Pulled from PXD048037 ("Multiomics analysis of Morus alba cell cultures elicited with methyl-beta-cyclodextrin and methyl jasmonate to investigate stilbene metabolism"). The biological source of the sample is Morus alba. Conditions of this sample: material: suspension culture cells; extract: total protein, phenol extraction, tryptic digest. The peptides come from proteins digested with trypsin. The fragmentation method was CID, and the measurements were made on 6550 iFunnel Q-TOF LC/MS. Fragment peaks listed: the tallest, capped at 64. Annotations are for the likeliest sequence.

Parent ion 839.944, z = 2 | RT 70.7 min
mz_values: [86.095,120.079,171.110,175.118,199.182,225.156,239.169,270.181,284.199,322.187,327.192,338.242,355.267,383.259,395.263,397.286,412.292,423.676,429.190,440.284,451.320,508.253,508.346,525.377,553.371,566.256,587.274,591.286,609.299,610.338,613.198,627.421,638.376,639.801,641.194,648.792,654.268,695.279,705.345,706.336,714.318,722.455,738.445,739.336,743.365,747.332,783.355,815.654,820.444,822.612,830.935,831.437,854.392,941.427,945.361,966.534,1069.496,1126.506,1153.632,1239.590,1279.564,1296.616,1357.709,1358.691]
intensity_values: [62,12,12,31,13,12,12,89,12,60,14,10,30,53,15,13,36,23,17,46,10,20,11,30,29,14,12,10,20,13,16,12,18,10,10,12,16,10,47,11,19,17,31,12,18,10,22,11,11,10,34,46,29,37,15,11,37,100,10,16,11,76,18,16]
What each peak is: 175.118: y1, 322.187: y2, 508.253: y4, 609.299: y5, 783.355: y7, 854.392: y8, 941.427: y9, 1069.496: y10, 1126.506: y11, 1239.590: y12, 1296.616: y13, 705.345: y14^2, 270.181: b3, 383.259: b4, 440.284: b5, 553.371: b6, 738.445: b8, 1357.709: b15, 591.286: y5-H2O, 1279.564: y13-NH3, 639.801: y13-H2O^2, 966.534: b11-NH3, 1153.632: b13-H2O, 355.267: a4, 412.292: a5, 830.935: p-H2O^2, 831.437: p-NH3^2, 171.110: int(GL), 86.095: imm(L/I), 120.079: imm(F)
What it could be:
#1 VGLIGLGQSASSTADFR, confident, 99%
Matched intensity: 69%
Cleavages seen: 12 of 16
Protein: Leucine aminopeptidase 3 (L484_002874, W9RX96)
Residues: 155-171
Precursor neutral mass: 1677.873 Da